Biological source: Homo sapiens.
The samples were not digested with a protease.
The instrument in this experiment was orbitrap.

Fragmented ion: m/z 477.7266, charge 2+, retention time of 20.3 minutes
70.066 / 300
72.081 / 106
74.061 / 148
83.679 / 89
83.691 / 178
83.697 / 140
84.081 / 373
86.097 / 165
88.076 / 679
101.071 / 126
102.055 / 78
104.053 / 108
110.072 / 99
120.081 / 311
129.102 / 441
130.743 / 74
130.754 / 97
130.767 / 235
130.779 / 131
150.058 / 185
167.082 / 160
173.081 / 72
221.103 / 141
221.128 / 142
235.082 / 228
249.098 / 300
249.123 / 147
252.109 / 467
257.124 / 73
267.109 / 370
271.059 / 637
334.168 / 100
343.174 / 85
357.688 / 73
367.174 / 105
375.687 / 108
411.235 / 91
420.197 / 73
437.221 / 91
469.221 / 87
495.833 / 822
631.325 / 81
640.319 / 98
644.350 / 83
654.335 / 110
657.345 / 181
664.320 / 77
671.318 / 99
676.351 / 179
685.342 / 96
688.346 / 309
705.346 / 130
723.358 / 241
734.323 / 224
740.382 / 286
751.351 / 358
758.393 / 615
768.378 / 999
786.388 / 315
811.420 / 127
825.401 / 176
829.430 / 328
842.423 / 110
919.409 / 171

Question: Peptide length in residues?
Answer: The peptide has 9 residues.

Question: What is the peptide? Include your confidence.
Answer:
1. EHGPKGAQM: almost certain

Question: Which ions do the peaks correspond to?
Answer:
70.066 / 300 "P immonium"
72.081 / 106 "?"
74.061 / 148 "?"
83.679 / 89 "?"
83.691 / 178 "?"
83.697 / 140 "?"
84.081 / 373 "K-NH3 immonium"
86.097 / 165 "?"
88.076 / 679 "?"
101.071 / 126 "Q immonium"
102.055 / 78 "a1"
104.053 / 108 "M immonium"
110.072 / 99 "H immonium"
120.081 / 311 "?"
129.102 / 441 "?"
130.743 / 74 "?"
130.754 / 97 "?"
130.767 / 235 "?"
130.779 / 131 "?"
150.058 / 185 "y1"
167.082 / 160 "?"
173.081 / 72 "?"
221.103 / 141 "?"
221.128 / 142 "?"
235.082 / 228 "?"
249.098 / 300 "b2-H2O"
249.123 / 147 "?"
252.109 / 467 "?"
257.124 / 73 "?"
267.109 / 370 "b2"
271.059 / 637 "?"
334.168 / 100 "?"
343.174 / 85 "?"
357.688 / 73 "?"
367.174 / 105 "?"
375.687 / 108 "?"
411.235 / 91 "?"
420.197 / 73 "?"
437.221 / 91 "?"
469.221 / 87 "?"
495.833 / 822 "?"
631.325 / 81 "y6"
640.319 / 98 "?"
644.350 / 83 "?"
654.335 / 110 "?"
657.345 / 181 "?"
664.320 / 77 "?"
671.318 / 99 "y7-NH3"
676.351 / 179 "?"
685.342 / 96 "?"
688.346 / 309 "y7"
705.346 / 130 "?"
723.358 / 241 "?"
734.323 / 224 "?"
740.382 / 286 "?"
751.351 / 358 "?"
758.393 / 615 "?"
768.378 / 999 "?"
786.388 / 315 "?"
811.420 / 127 "?"
825.401 / 176 "y8"
829.430 / 328 "?"
842.423 / 110 "?"
919.409 / 171 "?"

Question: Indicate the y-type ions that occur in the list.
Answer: y1, y6, y7 and y8.

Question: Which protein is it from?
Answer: Protein O-GlcNAcase (OGA, O60502), residues 570 to 578.

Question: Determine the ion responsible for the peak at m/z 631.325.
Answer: It is y6 at m/z 631.325: the last 6 residues (PKGAQM), charge 1+.